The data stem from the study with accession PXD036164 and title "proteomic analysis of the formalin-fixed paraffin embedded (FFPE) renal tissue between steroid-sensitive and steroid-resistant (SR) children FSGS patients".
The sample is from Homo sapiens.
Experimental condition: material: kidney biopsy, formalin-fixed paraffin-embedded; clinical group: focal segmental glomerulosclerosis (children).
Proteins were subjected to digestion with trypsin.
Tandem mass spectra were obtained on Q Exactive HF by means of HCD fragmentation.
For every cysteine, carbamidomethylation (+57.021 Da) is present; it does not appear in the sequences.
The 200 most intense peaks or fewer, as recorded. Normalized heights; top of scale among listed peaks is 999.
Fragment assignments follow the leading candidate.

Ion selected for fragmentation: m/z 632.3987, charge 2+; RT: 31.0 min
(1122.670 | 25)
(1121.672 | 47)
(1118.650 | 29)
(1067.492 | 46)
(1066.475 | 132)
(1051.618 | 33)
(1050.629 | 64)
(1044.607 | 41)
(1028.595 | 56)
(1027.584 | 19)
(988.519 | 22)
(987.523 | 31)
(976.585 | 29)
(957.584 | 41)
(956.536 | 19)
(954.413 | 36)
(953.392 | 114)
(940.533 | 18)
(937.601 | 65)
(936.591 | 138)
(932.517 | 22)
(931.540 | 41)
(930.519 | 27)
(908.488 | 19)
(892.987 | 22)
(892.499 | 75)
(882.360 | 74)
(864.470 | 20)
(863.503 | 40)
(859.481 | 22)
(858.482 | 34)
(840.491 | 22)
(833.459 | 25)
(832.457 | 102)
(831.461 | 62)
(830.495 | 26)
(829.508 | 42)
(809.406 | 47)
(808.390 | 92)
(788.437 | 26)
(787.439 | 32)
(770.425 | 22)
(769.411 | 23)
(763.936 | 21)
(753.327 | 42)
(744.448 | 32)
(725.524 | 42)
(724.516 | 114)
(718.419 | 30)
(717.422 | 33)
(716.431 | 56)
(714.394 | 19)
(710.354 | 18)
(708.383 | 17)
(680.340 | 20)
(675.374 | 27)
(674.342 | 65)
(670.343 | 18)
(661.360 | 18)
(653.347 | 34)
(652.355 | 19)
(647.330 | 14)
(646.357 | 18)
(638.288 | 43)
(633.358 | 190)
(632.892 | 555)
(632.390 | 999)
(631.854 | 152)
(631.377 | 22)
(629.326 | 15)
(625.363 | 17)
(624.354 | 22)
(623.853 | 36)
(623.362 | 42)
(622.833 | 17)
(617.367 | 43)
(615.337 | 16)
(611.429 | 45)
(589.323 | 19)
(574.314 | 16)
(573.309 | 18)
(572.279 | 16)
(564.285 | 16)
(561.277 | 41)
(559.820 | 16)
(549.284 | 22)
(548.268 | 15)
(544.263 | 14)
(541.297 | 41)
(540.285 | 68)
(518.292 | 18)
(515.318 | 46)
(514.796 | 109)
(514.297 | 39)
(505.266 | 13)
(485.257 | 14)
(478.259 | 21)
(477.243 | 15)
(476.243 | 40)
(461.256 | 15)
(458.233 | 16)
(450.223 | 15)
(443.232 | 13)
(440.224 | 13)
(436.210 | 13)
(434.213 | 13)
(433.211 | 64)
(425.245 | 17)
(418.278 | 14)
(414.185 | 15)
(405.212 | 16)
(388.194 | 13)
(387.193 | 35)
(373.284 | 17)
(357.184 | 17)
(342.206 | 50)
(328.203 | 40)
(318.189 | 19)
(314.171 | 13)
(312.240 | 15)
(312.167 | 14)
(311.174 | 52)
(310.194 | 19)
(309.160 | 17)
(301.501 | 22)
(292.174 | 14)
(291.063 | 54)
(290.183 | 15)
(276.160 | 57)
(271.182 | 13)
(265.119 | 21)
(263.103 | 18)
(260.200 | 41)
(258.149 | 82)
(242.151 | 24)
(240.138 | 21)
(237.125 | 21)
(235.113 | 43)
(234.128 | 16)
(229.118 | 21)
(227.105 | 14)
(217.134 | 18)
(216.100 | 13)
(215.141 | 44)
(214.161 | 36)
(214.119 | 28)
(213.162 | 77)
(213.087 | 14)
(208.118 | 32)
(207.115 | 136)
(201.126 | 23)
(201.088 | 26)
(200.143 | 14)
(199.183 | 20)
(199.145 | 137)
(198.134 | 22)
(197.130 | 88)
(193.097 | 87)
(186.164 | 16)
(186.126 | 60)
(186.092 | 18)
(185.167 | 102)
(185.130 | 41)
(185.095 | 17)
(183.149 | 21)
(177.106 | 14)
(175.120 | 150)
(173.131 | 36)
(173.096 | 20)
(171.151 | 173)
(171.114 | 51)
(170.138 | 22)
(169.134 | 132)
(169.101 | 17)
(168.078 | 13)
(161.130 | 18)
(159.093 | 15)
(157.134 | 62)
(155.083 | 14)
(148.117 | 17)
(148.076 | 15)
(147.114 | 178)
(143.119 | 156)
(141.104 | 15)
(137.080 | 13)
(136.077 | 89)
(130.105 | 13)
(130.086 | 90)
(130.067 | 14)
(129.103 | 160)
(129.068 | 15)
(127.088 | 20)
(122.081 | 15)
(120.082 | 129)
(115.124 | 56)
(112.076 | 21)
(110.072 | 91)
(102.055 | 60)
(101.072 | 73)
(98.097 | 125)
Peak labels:
- 175.120: y1
- 611.429: y5
- 724.516: y6
- 936.591: y8
- 1050.629: y9
- 1121.672: y10
- 328.203: b3
- 425.245: b4
- 540.285: b5
- 863.503: b8
- 976.585: b9
- 271.182: y2-17
- 197.130: b2-17
- 310.194: b3-18
- 311.174: b3-17
- 115.124: a1
- 186.164: a2
- 198.134: b2-17 M+1
- 725.524: y6 M+1
- 937.601: y8 M+1
- 1122.670: y10 M+1
Sequence: K[Methyl]ANPDLPILIR
Assignment confidence: 0.90
Modifications: methylation on K1 | Molecular formula: C58H102N16O15 | Theoretical neutral mass: 1262.7711 Da | Mass error: +9.3 ppm | Matched intensity: 12% | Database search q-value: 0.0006 | Protein match: NADH dehydrogenase [ubiquinone] 1 alpha subcomplex subunit 2 (NDUFA2, O43678) | Protein positions: 46-56 | Protein's organism: Homo sapiens | Precursor neutral mass: 1262.783 Da